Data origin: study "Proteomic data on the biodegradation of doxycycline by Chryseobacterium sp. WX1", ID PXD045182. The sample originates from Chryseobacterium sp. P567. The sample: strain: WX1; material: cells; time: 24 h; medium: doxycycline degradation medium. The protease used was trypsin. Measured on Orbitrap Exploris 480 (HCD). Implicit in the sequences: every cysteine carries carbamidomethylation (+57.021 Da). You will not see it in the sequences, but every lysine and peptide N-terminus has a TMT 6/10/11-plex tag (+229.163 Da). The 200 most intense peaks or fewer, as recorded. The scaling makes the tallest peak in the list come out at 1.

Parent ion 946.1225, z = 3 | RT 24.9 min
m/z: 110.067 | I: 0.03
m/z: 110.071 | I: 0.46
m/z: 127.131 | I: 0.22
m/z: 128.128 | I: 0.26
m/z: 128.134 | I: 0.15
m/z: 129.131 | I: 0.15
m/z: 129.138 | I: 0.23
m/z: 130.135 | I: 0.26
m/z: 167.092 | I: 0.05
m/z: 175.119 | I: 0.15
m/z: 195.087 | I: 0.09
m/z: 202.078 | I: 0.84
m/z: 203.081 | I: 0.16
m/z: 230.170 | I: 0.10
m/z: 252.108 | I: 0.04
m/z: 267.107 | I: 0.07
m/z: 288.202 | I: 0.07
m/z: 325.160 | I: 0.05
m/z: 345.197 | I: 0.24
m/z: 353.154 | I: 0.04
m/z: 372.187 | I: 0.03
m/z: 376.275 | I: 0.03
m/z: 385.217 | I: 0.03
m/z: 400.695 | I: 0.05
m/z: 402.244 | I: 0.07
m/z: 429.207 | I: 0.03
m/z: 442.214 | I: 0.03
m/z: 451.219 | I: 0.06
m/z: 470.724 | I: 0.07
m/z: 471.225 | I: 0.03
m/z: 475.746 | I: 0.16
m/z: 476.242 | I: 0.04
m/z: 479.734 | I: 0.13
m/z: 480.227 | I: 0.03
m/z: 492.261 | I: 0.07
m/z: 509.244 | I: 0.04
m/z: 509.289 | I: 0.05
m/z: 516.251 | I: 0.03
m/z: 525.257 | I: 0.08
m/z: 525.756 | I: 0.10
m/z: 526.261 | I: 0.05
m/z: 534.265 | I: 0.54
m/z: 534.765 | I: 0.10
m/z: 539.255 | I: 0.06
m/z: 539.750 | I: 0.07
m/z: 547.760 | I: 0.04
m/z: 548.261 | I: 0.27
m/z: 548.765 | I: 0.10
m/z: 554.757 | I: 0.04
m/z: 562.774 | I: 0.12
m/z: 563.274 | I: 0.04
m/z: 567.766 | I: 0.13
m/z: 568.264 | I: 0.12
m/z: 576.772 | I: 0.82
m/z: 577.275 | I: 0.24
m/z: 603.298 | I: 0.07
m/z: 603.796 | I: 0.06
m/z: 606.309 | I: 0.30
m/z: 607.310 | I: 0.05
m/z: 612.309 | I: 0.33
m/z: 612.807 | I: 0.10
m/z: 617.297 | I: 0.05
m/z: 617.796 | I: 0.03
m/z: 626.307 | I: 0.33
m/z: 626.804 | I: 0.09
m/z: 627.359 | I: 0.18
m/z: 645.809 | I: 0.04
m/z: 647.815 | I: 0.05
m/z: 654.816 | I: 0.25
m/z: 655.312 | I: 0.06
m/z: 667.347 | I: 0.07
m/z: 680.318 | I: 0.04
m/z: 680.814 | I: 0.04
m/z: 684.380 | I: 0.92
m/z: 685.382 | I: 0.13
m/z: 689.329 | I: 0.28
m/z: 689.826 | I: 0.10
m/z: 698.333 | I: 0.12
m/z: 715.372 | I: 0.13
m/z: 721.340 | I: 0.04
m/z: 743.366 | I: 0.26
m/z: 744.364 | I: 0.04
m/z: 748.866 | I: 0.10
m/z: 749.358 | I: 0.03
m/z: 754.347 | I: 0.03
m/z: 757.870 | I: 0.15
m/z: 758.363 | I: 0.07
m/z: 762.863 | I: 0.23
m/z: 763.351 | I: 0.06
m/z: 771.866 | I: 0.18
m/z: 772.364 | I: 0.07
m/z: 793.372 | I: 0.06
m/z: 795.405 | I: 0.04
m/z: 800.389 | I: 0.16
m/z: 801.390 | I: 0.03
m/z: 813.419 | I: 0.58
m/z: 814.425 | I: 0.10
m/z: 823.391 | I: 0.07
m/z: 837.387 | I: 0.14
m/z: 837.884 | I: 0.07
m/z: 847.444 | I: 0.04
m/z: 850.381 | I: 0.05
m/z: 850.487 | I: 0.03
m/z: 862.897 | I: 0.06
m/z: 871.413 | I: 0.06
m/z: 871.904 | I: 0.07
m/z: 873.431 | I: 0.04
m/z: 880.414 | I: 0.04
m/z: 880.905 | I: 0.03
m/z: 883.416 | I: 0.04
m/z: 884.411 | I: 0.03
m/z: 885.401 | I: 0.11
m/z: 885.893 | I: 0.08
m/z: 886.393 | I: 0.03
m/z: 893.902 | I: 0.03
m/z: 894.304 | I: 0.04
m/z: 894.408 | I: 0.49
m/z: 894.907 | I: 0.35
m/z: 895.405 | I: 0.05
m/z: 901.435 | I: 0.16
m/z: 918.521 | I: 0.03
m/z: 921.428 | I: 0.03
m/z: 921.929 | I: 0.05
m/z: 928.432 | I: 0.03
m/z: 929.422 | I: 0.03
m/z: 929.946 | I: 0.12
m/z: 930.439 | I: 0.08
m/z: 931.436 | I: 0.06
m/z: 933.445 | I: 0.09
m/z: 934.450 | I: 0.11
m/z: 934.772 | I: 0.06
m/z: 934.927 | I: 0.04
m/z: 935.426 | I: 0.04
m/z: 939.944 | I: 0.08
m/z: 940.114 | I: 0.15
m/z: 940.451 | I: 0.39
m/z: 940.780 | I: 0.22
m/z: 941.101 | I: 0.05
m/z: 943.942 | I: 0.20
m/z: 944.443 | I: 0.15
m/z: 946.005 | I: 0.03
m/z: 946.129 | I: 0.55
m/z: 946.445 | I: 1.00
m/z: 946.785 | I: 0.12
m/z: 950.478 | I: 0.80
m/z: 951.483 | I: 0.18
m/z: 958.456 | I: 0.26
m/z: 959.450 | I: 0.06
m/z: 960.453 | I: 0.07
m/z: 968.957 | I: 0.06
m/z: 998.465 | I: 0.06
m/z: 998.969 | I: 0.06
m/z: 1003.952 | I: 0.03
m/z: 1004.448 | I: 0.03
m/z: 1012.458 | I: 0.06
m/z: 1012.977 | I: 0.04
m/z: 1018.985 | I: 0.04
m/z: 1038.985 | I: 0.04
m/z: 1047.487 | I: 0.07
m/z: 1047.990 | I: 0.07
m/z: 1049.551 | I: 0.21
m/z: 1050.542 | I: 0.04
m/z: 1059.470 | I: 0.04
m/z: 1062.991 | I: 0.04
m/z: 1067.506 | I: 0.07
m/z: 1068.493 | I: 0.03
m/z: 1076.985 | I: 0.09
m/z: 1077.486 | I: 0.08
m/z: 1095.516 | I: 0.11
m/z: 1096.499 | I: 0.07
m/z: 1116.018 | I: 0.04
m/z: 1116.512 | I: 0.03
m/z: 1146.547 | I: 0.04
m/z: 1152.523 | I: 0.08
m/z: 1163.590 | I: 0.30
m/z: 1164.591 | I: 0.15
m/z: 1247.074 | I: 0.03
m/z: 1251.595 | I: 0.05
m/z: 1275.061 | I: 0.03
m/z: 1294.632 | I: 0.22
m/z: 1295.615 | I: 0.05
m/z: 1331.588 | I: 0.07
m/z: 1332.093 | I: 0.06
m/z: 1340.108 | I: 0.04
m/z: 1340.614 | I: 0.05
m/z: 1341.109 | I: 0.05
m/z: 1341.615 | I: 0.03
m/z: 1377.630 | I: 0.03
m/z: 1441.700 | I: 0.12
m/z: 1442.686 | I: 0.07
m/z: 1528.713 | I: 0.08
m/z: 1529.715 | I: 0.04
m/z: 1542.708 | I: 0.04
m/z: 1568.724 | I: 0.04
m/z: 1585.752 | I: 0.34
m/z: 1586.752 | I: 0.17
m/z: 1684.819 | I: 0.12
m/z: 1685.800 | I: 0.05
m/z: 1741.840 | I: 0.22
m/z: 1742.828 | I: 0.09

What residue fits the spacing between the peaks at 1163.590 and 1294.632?
Gap 131.042: methionine (M), residue mass 131.040.

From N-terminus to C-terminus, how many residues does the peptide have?
The peptide is 24 residues long.

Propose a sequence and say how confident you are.
DFNHGTGHGVGSFMNVHEGPQNIR (very high)

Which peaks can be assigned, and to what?
imm(H) at 110.071; tag reporter at 127.131; tag reporter at 128.128; tag reporter at 128.134; tag reporter at 129.131; tag reporter at 129.138; tag reporter at 130.135; int(HG-CO) at 167.092; y(1) at 175.119; int(HG) at 195.087; intact tag at 230.170; int(NH) at 252.108; int(HE) at 267.107; y(2) at 288.202; b(1) at 345.197; int(HGTG) at 353.154; b(4)^2 at 372.187; y(3)-NH3 at 385.217; b(5)^2 at 400.695; y(3) at 402.244; b(6)-H2O^2 at 442.214; b(6)^2 at 451.219; b(7)-H2O^2 at 470.724; b(7)-H2O^2 13C at 471.225; y(8)^2 at 475.746; b(7)^2 at 479.734; b(2) at 492.261; b(8)-H2O^2 at 539.255; b(8)-NH3^2 at 539.750; b(8)^2 at 548.261; b(8)^2 13C at 548.765; b(9)-H2O^2 at 567.766; b(9)-H2O^2 13C at 568.264; b(9)^2 at 576.772; b(9)^2 13C at 577.275; b(3) at 606.309; b(3) 13C at 607.310; b(10)-H2O^2 at 617.297; b(10)-H2O^2 13C at 617.796; b(10)^2 at 626.307; b(10)^2 13C at 626.804; y(5) at 627.359; b(11)-H2O^2 at 645.809; y(11)^2 at 647.815; b(11)^2 at 654.816; b(11)^2 13C at 655.312; y(6)-NH3 at 667.347; y(6) at 684.380; y(6) 13C at 685.382; b(12)-H2O^2 at 689.329; b(12)-H2O^2 13C at 689.826; b(12)^2 at 698.333; a(4) at 715.372; b(4) at 743.366; b(4) 13C at 744.364; b(13)-H2O^2 at 762.863; b(13)-NH3^2 at 763.351; b(13)^2 at 771.866; b(13)^2 13C at 772.364; y(14)^2 at 793.372; y(7)-H2O at 795.405; b(5) at 800.389; b(5) 13C at 801.390; y(7) at 813.419; y(7) 13C at 814.425; b(14)^2 at 837.387; b(14)^2 13C at 837.884; y(16)^2 at 871.413; b(6)-H2O at 883.416; b(15)-H2O^2 at 885.401; b(15)^2 at 894.408; b(15)^2 13C at 894.907; b(15)^2 13C2 at 895.405; b(6) at 901.435; y(8)-NH3 at 933.445; b(16)-H2O^2 at 934.927; b(16)-H2O^2 13C at 935.426; y(17)^2 at 939.944; prec-H2O^3 at 940.114; prec-NH3^3 at 940.451; prec-NH3^3 13C at 940.780; b(16)^2 at 943.942; b(16)^2 13C at 944.443; y(8) at 950.478; y(8) 13C at 951.483; b(7) at 958.456; b(17)-NH3^2 at 1003.952; b(17)-NH3^2 13C at 1004.448; b(17)^2 at 1012.458; y(19)^2 at 1018.985; y(20)-NH3^2 at 1038.985; y(20)^2 at 1047.487; y(20)^2 13C at 1047.990; y(9) at 1049.551; b(18)-NH3^2 at 1068.493; b(18)^2 at 1076.985; b(18)^2 13C at 1077.486; b(8) at 1095.516; b(19)-H2O^2 at 1096.499; y(21)^2 at 1116.018; y(21)^2 13C at 1116.512; y(10)-NH3 at 1146.547; b(9) at 1152.523; y(10) at 1163.590; y(10) 13C at 1164.591; b(10) at 1251.595; y(11) at 1294.632; b(12)-H2O at 1377.630; y(12) at 1441.700; y(13) at 1528.713; y(13) 13C at 1529.715; b(13) at 1542.708; y(14)-NH3 at 1568.724; y(14) at 1585.752; y(14) 13C at 1586.752; y(15) at 1684.819; y(16) at 1741.840

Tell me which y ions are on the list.
y1, y2, y3, y5, y6, y7, y8, y9, y10, y11, y12, y13, y14, y15, y16, y17, y19, y20 and y21.